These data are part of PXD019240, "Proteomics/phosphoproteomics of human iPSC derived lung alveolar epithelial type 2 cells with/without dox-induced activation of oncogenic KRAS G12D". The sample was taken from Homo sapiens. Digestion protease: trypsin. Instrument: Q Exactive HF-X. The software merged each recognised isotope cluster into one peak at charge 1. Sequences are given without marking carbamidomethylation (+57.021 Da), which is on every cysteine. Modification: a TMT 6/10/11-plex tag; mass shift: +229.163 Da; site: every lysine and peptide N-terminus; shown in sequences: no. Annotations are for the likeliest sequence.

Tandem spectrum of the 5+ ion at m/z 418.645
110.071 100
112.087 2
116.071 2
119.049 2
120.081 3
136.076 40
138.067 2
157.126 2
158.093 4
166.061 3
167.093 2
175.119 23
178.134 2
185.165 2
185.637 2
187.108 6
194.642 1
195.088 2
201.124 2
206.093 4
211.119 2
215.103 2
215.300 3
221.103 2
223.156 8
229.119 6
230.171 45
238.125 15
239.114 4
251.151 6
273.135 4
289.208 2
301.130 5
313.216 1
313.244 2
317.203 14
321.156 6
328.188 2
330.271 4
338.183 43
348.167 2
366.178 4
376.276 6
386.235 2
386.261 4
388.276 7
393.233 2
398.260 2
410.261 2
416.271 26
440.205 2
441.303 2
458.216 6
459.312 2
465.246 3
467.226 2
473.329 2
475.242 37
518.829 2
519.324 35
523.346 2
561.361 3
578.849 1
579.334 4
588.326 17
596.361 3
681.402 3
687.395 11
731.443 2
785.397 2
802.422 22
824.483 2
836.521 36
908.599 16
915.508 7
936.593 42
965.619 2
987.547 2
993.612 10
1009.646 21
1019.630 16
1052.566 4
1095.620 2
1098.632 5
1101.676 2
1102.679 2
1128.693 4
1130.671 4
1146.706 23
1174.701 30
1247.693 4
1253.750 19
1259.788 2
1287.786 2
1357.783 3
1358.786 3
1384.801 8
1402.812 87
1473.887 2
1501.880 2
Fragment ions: 175.119 = y1 | 338.183 = y2 | 475.242 = y3 | 238.125 = y3++ | 588.326 = y4 | 687.395 = y5 | 802.422 = y6 | 915.508 = y7 | 1052.566 = y8 | 317.203 = b1 | 416.271 = b2 | 579.334 = b3 | 936.593 = b4 | 519.324 = b5++ | 1174.701 = b6 | 1287.786 = b7 | 1402.812 = b8 | 1501.880 = b9 | 158.093 = y1-NH3 | 321.156 = y2-NH3 | 458.216 = y3-NH3 | 785.397 = y6-NH3 | 398.260 = b2-H2O | 1019.630 = b5-H2O | 578.849 = b6-H2O++ | 1384.801 = b8-H2O | 289.208 = a1 | 388.276 = a2 | 908.599 = a4 | 1146.706 = a6 | 1259.788 = a7 | 1473.887 = a9 | 187.108 = DV-CO internal | 201.124 = ID-CO internal | 211.119 = TH-CO internal | 215.103 = DV internal | 221.103 = TH-H2O internal | 223.156 = HI-CO internal | 229.119 = ID internal | 239.114 = TH internal | 251.151 = HI internal | 273.135 = HY-CO internal | 301.130 = HY internal | 328.188 = IDV internal | 366.178 = HID internal | 441.303 = KT-H2O internal | 459.312 = KT internal | 465.246 = HIDV internal | 467.226 = THID internal | 110.071 = H immonium | 112.087 = R-NH3 immonium | 136.076 = Y immonium | 230.171 = tag ion
Peptide candidates:
#1 SVYKTHIDVIHYR (0.99)
Molecular formula: C91[13C]8H155N23[15N]2O24
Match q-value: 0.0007
Protein: DNA replication licensing factor MCM4 (MCM4, P33991)
Taxon: Homo sapiens
Neutral mass: 2088.189 Da